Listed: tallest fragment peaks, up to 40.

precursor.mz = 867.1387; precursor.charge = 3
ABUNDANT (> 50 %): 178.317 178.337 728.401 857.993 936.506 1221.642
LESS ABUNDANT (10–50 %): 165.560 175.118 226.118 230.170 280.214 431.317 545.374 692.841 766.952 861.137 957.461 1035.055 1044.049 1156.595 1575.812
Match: [+229.1629]-EK[+229.1629]K[+229.1629]EESHSNDQSPQIR - 0.90
Mods: a TMT 6/10/11-plex tag on the N-terminus, a TMT 6/10/11-plex tag on K2 and a TMT 6/10/11-plex tag on K3
Elemental formula: C101[13C]12H186N29[15N]3O37
Monoisotopic mass: 2598.3970 Da
Error: -1.1 ppm
Share of listed intensity explained: 40%
Cleavages seen: 5 of 15
From protein: Echinoderm microtubule-associated protein-like 4 (EML4, Q9HC35)
Location: 127-142
Species: Homo sapiens
Neutral mass: 2598.394 Da
Annotated peaks:
175.118 → y1
230.170 → tag ion
728.401 → y6
861.137 → parent-H2O+++
936.506 → b10++
957.461 → y8
1035.055 → b12-H2O++
1044.049 → b12++
1156.595 → b14++

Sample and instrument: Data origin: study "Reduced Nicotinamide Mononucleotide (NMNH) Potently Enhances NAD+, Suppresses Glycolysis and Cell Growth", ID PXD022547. Organism: Homo sapiens. Sample conditions: material: cultured cells. Protein cleavage by trypsin. How were the spectra acquired? On Orbitrap Fusion Lumos, using HCD.